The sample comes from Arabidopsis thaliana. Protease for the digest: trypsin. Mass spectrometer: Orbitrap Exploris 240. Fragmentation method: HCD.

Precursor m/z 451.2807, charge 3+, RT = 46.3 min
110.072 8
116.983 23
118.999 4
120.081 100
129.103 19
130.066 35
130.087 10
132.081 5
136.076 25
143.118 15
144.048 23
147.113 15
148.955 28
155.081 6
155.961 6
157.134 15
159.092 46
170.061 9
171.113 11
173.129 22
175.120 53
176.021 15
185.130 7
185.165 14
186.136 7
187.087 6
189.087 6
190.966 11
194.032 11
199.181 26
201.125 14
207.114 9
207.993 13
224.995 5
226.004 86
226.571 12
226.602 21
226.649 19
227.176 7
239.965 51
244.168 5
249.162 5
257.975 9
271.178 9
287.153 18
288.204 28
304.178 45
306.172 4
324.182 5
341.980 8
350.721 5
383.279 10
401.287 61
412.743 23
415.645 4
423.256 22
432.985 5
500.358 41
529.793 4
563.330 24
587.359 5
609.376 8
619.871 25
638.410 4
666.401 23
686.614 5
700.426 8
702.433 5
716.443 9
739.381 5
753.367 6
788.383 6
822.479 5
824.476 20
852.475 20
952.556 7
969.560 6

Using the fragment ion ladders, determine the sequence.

Charge 3+ and m/z 451.2807 put the neutral mass of the precursor at 1350.820 Da.

y ions: C-terminus first, starting mass water plus a proton (19.018):
y1 175.120: +156.102 = R
y2 288.204: +113.084 = L/I
y3 401.287: +113.083 = L/I
y4 500.358: +99.071 = V
y 969.560: +469.202 = an unread stretch
Intact peptide (MH+) less the final y ion: 382.27 = an unread stretch

With a proton (1.007) as the starting point, the b ladder from the N-terminus reads:
b2 227.176: +226.169 = tentatively L/I + L/I
b3 383.279: +156.103 = R
b5 609.376: +226.097 = a gap that may be E + P (this step gives no order)
b6 666.401: +57.025 = G
b7 852.475: +186.074 = W

Sequence with mass gaps: {226.169}R{226.097}GWVLLR. L stands for leucine or isoleucine, which have the same mass.

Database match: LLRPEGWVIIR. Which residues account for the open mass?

The gap of 226.169 is LL, calculated 226.168.
The gap of 226.097 is PE, calculated 226.095.
The peptide's calculated mass is 1350.814 Da.

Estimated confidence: almost certain
Annotation: 159.092 imm. W | 175.120 y1 | 199.181 a2 | 227.176 b2 | 271.178 y2-17 | 288.204 y2 | 383.279 b3 | 401.287 y3 | 500.358 y4 | 563.330 y9(2+) | 609.376 b5 | 619.871 y10(2+) | 666.401 b6 | 824.476 a7 | 852.475 b7 | 969.560 y8